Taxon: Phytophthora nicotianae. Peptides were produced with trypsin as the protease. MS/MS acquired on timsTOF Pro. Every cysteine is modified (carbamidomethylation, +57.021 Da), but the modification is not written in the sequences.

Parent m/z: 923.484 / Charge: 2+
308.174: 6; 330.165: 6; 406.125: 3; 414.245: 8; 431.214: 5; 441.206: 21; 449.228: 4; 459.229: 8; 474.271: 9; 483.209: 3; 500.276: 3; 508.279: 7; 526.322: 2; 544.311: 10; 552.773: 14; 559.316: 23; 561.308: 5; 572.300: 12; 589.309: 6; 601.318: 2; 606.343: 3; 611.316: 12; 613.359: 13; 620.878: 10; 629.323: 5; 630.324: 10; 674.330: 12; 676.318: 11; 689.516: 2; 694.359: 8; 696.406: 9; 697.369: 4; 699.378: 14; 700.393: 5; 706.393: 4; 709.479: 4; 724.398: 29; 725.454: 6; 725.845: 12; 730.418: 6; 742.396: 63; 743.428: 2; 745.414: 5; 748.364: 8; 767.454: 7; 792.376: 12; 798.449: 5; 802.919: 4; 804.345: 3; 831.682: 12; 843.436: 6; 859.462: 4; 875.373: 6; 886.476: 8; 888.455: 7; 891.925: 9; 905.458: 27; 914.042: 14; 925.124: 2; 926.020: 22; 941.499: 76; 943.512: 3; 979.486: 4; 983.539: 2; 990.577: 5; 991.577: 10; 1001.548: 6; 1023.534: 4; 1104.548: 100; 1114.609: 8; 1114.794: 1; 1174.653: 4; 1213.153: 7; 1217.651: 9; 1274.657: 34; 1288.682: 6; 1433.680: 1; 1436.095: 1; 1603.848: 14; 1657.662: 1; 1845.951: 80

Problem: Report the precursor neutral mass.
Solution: Using (m/z − 1.00728) × 2, the mass is 1844.953 Da.

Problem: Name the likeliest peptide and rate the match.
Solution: Q[+0.9840]ISELGIYPAVDPLDSK (confidence 99%)

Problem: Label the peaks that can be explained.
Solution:
| m/z | ion |
|---|---|
| 1104.548 | y10+ |
| 1845.951 | prec+ |
| 941.499 | y9+ |
| 742.396 | b7+ |
| 1274.657 | y12+ |
| 724.398 | b7-H2O+ |
| 905.458 | b8+ |
| 559.316 | y5+ |
| 441.206 | b4-H2O+ |
| 552.773 | y10++ |
| 1603.848 | y15+ |
| 674.330 | y6+ |
| 572.300 | b5+ |
| 1217.651 | y11+ |
| 330.165 | b3+ |
| 629.323 | b6+ |
| 601.318 | a6+ |

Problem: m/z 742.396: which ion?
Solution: The signal at m/z 742.396 is annotated b7+: the first 7 residues (QISELGI), charge 1+.

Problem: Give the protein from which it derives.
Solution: ATP synthase subunit beta (AM587_10013144, W2GK80), residues 360 to 376; number of other genes with the same peptide: 1.

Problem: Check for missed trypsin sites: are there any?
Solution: None were missed.